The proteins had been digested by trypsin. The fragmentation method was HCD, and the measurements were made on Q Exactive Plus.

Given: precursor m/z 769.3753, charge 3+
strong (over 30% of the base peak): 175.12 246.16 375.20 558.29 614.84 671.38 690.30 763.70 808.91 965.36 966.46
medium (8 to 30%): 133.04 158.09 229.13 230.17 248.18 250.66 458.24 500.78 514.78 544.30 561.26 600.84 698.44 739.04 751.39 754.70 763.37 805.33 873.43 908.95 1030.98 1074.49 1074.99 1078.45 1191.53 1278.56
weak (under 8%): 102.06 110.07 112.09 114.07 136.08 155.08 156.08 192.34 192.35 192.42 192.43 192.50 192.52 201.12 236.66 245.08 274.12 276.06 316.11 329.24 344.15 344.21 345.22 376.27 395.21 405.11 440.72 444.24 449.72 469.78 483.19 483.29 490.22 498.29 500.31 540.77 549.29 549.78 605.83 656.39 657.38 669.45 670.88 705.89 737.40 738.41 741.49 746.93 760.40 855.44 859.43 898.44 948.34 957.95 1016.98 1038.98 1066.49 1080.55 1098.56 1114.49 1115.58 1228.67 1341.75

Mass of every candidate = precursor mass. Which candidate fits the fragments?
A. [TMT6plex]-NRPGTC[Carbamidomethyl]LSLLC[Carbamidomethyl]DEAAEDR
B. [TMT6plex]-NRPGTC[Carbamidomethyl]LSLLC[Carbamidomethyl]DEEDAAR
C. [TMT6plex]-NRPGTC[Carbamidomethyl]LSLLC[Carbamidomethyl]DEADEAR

The answer is [TMT6plex]-NRPGTC[Carbamidomethyl]LSLLC[Carbamidomethyl]DEADEAR, option C. Matched b and y fragment ions: 26 for A, 26 for B and 30 for C.

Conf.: confident
What each peak is:
* 246.16 = y2
* 375.20 = y3
* 808.91 = b12²⁺
* 614.84 = b9²⁺
* 966.46 = b15²⁺
* 671.38 = b10²⁺
* 558.29 = b8²⁺
* 965.36 = y8
* 690.30 = y6
* 175.12 = y1
* 763.70 = precursor-NH3³⁺
* 1078.45 = y9
* 1030.98 = b16²⁺
* 805.33 = y7
* 763.37 = precursor-H2O³⁺
* 561.26 = y5
* 873.43 = b13²⁺
* 230.17 = intact tag
* 514.78 = b7²⁺
* 751.39 = b11²⁺
* 458.24 = b6²⁺
* 250.66 = b2²⁺
* 1278.56 = y11
* 229.13 = y2-NH3
* 158.09 = y1-NH3
* 908.95 = b14²⁺
* 133.04 = immonium C(cam)
* 1191.53 = y10
* 738.41 = b5-NH3
* 490.22 = y4
* 245.08 = int DE
* 549.29 = b8-H2O²⁺
* 605.83 = b9-H2O²⁺
* 500.31 = b2
* 483.19 = y8²⁺
* 1066.49 = b17²⁺
* 483.29 = b2-NH3
* 276.06 = int C[Carbamidomethyl]D
* 405.11 = int C[Carbamidomethyl]DE
* 344.21 = b1
* 1228.67 = b9
* 1341.75 = b10
* 549.78 = b8-NH3²⁺
* 102.06 = immonium E
* 957.95 = b15-NH3²⁺
* 898.44 = b6-NH3
* 274.12 = int C[Carbamidomethyl]L
* 1115.58 = b8
* 112.09 = immonium R-NH3
* 449.72 = b6-NH3²⁺
* 316.11 = int DEA
* 948.34 = y8-NH3
* 155.08 = int PG
* 1098.56 = b8-NH3
* 201.12 = int LS